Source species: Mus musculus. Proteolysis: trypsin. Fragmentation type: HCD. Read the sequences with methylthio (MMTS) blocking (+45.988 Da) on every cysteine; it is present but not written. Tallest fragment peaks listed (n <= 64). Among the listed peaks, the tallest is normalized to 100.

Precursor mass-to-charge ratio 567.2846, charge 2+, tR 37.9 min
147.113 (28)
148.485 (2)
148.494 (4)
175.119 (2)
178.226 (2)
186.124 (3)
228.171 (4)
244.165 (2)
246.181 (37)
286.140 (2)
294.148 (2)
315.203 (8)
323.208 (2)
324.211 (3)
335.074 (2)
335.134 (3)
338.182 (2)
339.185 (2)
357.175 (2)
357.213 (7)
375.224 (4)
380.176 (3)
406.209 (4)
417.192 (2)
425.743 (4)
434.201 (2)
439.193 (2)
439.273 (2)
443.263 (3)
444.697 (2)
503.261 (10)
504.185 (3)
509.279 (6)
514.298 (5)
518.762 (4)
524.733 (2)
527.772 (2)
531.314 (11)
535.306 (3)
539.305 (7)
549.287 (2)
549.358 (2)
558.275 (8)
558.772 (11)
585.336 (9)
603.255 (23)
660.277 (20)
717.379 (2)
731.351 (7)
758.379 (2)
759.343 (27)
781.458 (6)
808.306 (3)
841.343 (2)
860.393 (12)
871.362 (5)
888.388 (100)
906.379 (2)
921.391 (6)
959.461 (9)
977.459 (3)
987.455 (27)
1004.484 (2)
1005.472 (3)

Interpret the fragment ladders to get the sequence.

For the precursor at m/z 567.2846 in charge state 2+, the neutral mass is 1132.555 Da.

y series, reading in from the C-terminus, initial value water plus a proton (19.018):
y1 147.113: +128.095 = K
y2 246.181: +99.068 = V
y3 375.224: +129.043 = E
y? 531.314: +156.090 = possibly R, or G + V (order not shown)
y? 717.379: +186.065 = possibly W, or A + D, or E + G (order not shown)
y? 977.459: +260.080 = possibly E + M (order not shown)
Remaining mass between the last y ion and MH+: 156.10 = R

b series, read from the N-terminus, beginning at a proton (1.007):
b? 417.192: +416.185 = residues left unassigned
b? 603.255: +186.063 = possibly W, or A + D, or E + G (order not shown)
b? 660.277: +57.022 = G
b? 759.343: +99.066 = V
b? 888.388: +129.045 = E
b? 987.455: +99.067 = V
Interval from the last b ion to the full peptide (MH+ less H2O): 128.10 = K

Partial sequence: R{260.080}{186.063}GVEVK.

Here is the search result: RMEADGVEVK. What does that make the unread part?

ME accounts for the 260.080 gap (calc. 260.083).
AD accounts for the 186.063 gap (calc. 186.064).
The peptide's calculated mass is 1132.555 Da.

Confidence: 0.99
Marked peaks: b8 888.388; y2 246.181; y1 147.113; b9 987.455; b7 759.343; b5 603.255; b6 660.277; a8 860.393; precursor-NH3++ 558.772; y5 531.314; a9 959.461; precursor-H2O++ 558.275; a7 731.351; y3-H2O 357.213; b8-NH3 871.362; y3 375.224; y2-H2O 228.171; b7++ 380.176; y9 977.459; b8++ 444.697; int. GVE 286.140; b3 417.192; y7 717.379